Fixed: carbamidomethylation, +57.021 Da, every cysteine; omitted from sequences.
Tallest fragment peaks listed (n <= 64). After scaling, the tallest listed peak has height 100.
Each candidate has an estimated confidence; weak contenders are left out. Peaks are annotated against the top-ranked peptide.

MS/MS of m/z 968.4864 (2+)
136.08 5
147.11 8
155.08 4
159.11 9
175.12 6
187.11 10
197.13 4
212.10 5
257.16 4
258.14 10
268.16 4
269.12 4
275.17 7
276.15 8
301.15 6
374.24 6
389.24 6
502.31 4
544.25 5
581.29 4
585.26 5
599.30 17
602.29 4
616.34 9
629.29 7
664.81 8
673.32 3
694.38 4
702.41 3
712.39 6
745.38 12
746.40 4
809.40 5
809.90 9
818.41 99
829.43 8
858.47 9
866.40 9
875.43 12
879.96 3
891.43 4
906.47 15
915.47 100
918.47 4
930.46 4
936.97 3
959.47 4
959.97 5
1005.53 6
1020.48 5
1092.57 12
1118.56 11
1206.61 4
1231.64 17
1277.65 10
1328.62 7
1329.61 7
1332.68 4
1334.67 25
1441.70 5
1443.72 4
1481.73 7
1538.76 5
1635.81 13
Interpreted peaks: y1 = 147.11, y2 = 275.17, y3 = 374.24, y5 = 616.34, y6 = 745.38, y7 = 858.47, y8 = 1005.53, y9 = 1092.57, y11 = 1277.65, y12 = 1334.67, y13 = 1481.73, y14 = 1538.76, y15 = 1635.81, y15^2 = 818.41, y16^2 = 875.43, b2 = 187.11, b3 = 301.15, b6 = 602.29, y2-H2O = 257.16, y2-NH3 = 258.14, y15-H2O^2 = 809.40, y15-NH3^2 = 809.90, b6-NH3 = 585.26, a2 = 159.11, precursor-H2O^2 = 959.47, precursor-NH3^2 = 959.97, PG internal = 155.08, NP internal = 212.10, NPG internal = 269.12, PGFGGQ internal = 544.25
Plausible peptides:
* SVNPGFGGQSFIENQVQK [confident]
Modifications: none; Formula: C85H130N24O28; Precursor mass error: +5.0 ppm; Explained intensity: 52%; Backbone bonds with an ion: 14 of 17; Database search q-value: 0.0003; Precursor neutral mass: 1934.958 Da

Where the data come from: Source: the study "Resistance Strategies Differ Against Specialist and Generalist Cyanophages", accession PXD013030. The sample: organism: Synechococcus; treatment: cyanophage infection. Enzyme used for proteolysis: trypsin. The fragmentation method was HCD, and the measurements were made on Q Exactive.